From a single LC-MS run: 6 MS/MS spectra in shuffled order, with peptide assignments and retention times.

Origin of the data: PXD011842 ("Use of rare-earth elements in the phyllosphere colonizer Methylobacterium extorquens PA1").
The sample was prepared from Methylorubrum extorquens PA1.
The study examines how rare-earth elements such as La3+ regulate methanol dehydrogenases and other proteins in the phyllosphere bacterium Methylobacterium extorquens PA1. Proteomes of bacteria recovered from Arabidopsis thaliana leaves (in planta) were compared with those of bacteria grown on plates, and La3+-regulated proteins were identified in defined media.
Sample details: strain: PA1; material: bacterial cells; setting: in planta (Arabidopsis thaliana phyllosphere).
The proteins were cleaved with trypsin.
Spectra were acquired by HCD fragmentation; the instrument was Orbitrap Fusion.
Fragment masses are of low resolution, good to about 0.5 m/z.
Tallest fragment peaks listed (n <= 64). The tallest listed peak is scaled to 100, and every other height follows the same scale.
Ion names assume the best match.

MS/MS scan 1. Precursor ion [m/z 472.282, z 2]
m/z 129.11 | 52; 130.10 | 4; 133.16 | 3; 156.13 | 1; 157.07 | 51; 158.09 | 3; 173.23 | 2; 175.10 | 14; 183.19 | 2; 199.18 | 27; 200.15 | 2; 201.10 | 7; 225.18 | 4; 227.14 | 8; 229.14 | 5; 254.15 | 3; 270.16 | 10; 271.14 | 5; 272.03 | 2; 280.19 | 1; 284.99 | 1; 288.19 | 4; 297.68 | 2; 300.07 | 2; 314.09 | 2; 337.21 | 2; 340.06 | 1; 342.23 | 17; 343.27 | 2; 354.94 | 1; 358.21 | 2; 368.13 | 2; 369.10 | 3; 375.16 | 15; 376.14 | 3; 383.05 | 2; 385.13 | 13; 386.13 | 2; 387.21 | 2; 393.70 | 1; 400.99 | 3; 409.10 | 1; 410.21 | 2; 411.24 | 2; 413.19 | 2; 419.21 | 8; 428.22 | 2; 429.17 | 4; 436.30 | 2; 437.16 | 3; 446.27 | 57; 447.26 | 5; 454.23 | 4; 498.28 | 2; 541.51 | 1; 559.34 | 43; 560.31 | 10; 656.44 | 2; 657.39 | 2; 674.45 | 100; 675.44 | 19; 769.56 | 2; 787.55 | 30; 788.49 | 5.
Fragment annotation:
mz,ion
175.10,y1 +R
288.19,y2 +I
375.16,y3 +S
446.27,y4 +A
559.34,y5 +I
674.45,y6 +D
787.55,y7 +I
157.07,b1 +[Carbamyl]-L
270.16,b2 +I
385.13,b3 +D
498.28,b4 +I
358.21,y3-NH3
428.22,y4-H2O
429.17,y4-NH3
129.11,a1
376.14,y3+i
386.13,b3+i
447.26,y4+i
560.31,y5+i
675.44,y6+i
788.49,y7+i
Best match: [Carbamyl]-LIDIASIR
Chance of being right: 85%
RT (min): 96.9

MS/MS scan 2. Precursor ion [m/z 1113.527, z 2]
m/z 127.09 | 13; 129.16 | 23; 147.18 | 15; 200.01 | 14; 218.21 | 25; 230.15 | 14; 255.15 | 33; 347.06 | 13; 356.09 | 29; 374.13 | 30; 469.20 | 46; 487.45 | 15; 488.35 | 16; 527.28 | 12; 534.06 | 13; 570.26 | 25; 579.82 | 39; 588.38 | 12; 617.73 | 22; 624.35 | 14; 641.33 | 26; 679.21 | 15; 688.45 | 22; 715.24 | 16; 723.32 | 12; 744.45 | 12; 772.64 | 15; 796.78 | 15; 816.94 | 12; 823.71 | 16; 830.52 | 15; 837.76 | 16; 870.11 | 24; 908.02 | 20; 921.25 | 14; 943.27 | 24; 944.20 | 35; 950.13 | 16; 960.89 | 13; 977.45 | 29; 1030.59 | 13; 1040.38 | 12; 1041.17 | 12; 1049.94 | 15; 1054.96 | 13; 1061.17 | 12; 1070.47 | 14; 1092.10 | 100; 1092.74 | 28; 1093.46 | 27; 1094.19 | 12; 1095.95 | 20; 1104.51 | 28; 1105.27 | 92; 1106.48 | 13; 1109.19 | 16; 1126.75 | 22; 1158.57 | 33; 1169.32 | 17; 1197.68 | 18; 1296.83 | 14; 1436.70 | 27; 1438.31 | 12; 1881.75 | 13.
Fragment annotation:
mz,ion
147.18,y1 +K
218.21,y2 +A
488.35,y5 +AAQ
688.45,y7 +AE
1158.57,y11
579.82,y11^2
1436.70,y13 +YD
977.45,y18^2
374.13,b3 +[Carbamyl]-TQT
487.45,b4 +L
588.38,b5 +T
129.16,y1-H2O
255.15,b2-H2O
356.09,b3-H2O
469.20,b4-H2O
570.26,b5-H2O
641.33,b6-H2O
1040.38,a9 or b19^2
1104.51,prec-H2O^2
Best match: [Carbamyl]-TQTLTAMYDNRAEAEAAQAK
Chance of being right: 90%
RT (min): 60.6

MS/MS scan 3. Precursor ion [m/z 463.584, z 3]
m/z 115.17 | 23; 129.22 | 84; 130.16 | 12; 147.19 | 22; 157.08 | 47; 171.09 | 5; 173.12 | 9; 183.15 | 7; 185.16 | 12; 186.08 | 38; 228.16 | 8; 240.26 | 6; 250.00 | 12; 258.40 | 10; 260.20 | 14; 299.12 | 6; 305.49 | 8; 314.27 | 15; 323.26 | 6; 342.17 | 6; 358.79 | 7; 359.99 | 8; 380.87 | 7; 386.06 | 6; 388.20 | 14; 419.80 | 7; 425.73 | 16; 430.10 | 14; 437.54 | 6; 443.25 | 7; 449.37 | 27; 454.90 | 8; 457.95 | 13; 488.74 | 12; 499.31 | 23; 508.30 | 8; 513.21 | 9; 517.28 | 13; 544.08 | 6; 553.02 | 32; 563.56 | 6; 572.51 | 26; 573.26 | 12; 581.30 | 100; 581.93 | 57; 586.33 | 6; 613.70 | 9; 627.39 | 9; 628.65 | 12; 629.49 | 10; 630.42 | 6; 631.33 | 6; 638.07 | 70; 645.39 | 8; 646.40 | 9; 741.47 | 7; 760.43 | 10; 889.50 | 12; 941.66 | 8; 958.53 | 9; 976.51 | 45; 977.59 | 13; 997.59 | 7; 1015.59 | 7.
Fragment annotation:
mz,ion
147.19,y1 +K
260.20,y2 +L
645.39,y5 +EQK
323.26,y5^2
760.43,y6 +D
380.87,y6^2
889.50,y7 +E
976.51,y8 +S
488.74,y8^2
553.02,y9^2 +K
581.30,y10^2 +G
638.07,y11^2 +L
425.73,y11^3
115.17,b1 +[Carbamyl]-A
228.16,b2 +L
129.22,y1-H2O
499.31,y4-NH3
627.39,y5-H2O
958.53,y8-H2O
572.51,y10-H2O^2
388.20,y3 or y10^3
457.95,prec-H2O^3
977.59,y8+i
Best match: [Carbamyl]-ALGKSEDEQKLK
Chance of being right: 90%
RT (min): 21.2

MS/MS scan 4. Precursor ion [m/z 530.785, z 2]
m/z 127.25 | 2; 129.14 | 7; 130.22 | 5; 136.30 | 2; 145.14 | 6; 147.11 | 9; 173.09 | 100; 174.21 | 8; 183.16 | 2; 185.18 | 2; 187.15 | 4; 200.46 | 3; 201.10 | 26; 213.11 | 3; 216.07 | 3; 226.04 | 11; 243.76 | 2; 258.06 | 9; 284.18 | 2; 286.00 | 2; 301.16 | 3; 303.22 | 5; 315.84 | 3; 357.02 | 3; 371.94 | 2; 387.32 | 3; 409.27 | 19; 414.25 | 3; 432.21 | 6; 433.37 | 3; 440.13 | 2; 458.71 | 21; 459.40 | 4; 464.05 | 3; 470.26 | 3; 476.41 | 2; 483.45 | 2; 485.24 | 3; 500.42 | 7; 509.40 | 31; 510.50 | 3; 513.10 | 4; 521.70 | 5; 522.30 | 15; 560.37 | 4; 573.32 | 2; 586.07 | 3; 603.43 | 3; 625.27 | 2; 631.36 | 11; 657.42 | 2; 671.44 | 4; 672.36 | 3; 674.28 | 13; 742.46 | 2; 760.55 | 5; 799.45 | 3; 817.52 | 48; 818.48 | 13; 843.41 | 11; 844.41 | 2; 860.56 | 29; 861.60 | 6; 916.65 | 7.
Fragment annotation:
mz,ion
147.11,y1 +K
303.22,y3 +GV
432.21,y4 +E
560.37,y5 +K
631.36,y6 +A
760.55,y7 +E
817.52,y8 +G
409.27,y8^2
916.65,y9 +V
458.71,y9^2
145.14,b1 +[Carbamyl]-T
301.16,b3 +VG
129.14,y1-H2O
414.25,y4-H2O
742.46,y7-H2O
799.45,y8-H2O
226.04,b2-H2O
818.48,y8+i
Best match: [Carbamyl]-TVGEAKEGVK
Chance of being right: 85%
RT (min): 16.5

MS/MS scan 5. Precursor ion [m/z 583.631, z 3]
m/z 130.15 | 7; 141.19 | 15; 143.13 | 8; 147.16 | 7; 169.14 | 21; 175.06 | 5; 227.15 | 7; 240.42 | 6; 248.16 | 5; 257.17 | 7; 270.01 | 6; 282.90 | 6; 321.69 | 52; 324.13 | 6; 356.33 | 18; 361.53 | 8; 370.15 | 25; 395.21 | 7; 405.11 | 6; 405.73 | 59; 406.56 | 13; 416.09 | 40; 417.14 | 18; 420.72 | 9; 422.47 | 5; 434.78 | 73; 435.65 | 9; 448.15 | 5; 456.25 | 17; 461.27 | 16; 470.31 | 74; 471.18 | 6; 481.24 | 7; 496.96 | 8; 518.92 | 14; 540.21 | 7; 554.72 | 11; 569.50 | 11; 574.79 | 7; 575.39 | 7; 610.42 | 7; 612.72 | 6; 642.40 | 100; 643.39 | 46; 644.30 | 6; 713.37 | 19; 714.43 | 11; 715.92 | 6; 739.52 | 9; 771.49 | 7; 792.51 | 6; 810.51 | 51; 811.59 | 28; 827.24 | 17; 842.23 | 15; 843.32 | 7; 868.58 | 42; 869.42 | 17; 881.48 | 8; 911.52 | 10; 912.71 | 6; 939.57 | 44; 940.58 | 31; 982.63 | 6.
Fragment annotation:
mz,ion
147.16,y1 +K
248.16,y2 +T
416.09,y4 +PA
642.40,y6 +PE
321.69,y6^2
713.37,y7 +A
810.51,y8 +P
405.73,y8^2
881.48,y9 +A
481.24,b5
610.42,b6 +E
739.52,b7 +E
370.15,b7^2
868.58,b8 +E
434.78,b8^2
939.57,b9 +A
470.31,b9^2
518.92,b10^2 +P
554.72,b11^2 +A
715.92,b14^2 +PEP
130.15,y1-NH3
792.51,y8-H2O
496.96,y10-H2O^2
461.27,b9-H2O^2
643.39,y6+i
714.43,y7+i
811.59,y8+i
869.42,b8+i
940.58,b9+i
Best match: PGGRIEEEAPAPEPATK
Chance of being right: 99%
RT (min): 27.1

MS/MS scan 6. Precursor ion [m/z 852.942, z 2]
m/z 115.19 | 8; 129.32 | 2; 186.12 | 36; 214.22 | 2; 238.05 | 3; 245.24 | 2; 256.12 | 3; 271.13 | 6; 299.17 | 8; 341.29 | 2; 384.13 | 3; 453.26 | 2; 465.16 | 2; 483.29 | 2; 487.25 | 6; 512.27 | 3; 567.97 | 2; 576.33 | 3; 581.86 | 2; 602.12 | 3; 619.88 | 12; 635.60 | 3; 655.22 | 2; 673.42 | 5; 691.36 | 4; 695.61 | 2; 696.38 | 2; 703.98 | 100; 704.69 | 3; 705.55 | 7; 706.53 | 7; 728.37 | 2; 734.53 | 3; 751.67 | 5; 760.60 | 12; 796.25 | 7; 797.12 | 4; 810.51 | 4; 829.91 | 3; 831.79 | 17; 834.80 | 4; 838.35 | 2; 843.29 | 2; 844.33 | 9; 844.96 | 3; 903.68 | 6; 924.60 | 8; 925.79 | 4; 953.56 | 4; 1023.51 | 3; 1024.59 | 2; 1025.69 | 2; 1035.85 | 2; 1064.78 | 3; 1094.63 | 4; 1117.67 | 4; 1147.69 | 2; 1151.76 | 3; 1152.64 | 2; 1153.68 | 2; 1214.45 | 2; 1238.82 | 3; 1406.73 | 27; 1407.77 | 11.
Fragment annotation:
mz,ion
487.25,y4
673.42,y6 +AD
810.51,y7 +H
924.60,y8 +N
1023.51,y9 +V
1094.63,y10 +A
1151.76,y11 +G
576.33,y11^2
1238.82,y12 +S
619.88,y12^2
1406.73,y14 +PA
703.98,y14^2
760.60,y15^2 +L
115.19,b1 +[Carbamyl]-A
186.12,b2 +A
299.17,b3 +L
341.29,y3-H2O
271.13,a3
844.33,prec-H2O^2
925.79,y8+i
1024.59,y9+i
1152.64,y11+i
1407.77,y14+i
Best match: [Carbamyl]-AALPASGAVNHADQLAR
Chance of being right: 85%
RT (min): 52.6